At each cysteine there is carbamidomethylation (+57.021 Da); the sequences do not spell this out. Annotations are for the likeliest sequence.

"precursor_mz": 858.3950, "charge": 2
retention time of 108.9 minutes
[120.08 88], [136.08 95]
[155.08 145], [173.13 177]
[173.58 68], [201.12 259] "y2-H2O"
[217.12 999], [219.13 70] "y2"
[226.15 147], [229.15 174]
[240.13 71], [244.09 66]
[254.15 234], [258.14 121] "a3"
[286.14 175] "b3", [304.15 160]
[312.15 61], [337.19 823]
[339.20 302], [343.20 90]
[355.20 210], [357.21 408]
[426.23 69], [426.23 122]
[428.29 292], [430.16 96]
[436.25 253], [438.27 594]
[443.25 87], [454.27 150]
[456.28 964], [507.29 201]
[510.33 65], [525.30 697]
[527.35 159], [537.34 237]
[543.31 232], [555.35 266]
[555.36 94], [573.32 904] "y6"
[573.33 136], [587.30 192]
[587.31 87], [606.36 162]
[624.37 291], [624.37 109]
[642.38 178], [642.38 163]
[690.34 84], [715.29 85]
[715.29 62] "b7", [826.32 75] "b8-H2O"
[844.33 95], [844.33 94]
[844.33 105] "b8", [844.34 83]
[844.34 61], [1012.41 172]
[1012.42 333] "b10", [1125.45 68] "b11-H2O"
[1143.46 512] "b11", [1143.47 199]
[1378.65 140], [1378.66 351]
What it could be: {"DGIQDADEPAMPGVTVT": "90%"}
Mods: none
Mass error: +2.0 ppm
Share of listed intensity explained: 19%
Bonds covered: 6 of 16
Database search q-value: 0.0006
Species: Schaalia odontolytica
Observed mass: 1714.775 Da
Order not shown by the fragments: D1-I3, Q4-D7, P9-A10, P12-T15, V16-T17

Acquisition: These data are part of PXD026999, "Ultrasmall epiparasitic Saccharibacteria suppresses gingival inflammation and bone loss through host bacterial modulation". Source species: Schaalia odontolytica. Conditions of this sample: material: cell wall; medium: brain heart infusion (BHI) broth; time: 24 h growth; extract: mutanolysin-released cell wall proteins. Digest: trypsin. Acquisition instrument: Orbitrap Fusion.